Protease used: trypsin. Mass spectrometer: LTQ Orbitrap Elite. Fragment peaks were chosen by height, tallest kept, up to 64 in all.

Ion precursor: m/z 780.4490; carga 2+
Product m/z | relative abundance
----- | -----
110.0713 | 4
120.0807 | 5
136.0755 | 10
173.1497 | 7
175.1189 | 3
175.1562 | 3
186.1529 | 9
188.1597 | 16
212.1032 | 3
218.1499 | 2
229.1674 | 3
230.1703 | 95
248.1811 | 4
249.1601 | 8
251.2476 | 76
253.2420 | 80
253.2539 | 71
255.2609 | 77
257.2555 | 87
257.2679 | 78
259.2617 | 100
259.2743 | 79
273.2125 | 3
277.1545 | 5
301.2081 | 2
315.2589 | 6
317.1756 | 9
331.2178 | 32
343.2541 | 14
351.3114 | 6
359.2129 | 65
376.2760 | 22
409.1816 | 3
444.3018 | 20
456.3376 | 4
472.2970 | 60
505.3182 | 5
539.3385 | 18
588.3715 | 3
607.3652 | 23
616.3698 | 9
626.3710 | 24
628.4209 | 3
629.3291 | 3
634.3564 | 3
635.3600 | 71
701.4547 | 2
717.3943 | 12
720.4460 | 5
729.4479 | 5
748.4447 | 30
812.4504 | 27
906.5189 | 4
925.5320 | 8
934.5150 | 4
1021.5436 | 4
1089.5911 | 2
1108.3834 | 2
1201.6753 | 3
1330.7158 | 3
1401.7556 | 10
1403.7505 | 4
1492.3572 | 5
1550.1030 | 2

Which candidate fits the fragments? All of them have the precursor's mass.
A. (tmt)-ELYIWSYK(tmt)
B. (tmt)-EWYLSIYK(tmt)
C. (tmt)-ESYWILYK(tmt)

Candidate A: (tmt)-ELYIWSYK(tmt).

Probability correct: 0.99
Fragment matches: y1 = 376.28, y2 = 539.34, y3 = 626.37, y4 = 812.45, y5 = 925.53, y7 = 1201.68, b1 = 359.21, b2 = 472.30, b3 = 635.36, b4 = 748.44, b5 = 934.52, a1 = 331.22, a2 = 444.30, a3 = 607.37, a4 = 720.45, immonium Y = 136.08, cleaved tag = 230.17